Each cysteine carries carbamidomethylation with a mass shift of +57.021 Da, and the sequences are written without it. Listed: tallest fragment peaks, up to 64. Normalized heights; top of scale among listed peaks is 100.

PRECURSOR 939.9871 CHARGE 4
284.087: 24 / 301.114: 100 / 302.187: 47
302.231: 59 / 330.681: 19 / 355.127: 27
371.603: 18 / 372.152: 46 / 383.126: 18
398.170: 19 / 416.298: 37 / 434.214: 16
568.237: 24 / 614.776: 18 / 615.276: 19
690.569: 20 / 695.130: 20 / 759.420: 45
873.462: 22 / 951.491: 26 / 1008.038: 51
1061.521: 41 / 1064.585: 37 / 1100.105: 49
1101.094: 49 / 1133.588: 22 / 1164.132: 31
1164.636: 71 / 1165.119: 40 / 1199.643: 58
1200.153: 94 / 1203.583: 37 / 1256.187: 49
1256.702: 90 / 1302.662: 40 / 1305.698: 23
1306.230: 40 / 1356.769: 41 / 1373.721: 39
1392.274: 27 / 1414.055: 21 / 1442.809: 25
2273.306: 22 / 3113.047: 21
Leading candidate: ANDAAGDGTTTATVLAQAIITEGLKAVAAGMNPMDLKR
Probability: 90%
Modifications: none
Mass error: +0.2 ppm
Matched intensity: 56%
Cleavages seen: 16 of 37
Observed mass: 3755.919 Da
Residues whose order the peaks leave open: A1-D3, A5-V14, T21-K25, G30-M31, P33-D35, L36-R38
Assigned peaks: b3-NH3 284.087, b3 301.114, b4-NH3 355.127, b4 372.152, y3 416.298, y6 759.420, y7 873.462, y18++ 951.491, y19++ 1008.038, y9 1061.521, y20++ 1064.585, y21++ 1100.105, y22++ 1164.132, y22++ isotope 1164.636, y23++ 1199.643, y23++ isotope 1200.153, y11 1203.583, y24++ 1256.187, y12 1302.662, y13 1373.721

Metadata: Enzyme: trypsin. Recorded with HCD fragmentation (instrument: Q Exactive HF).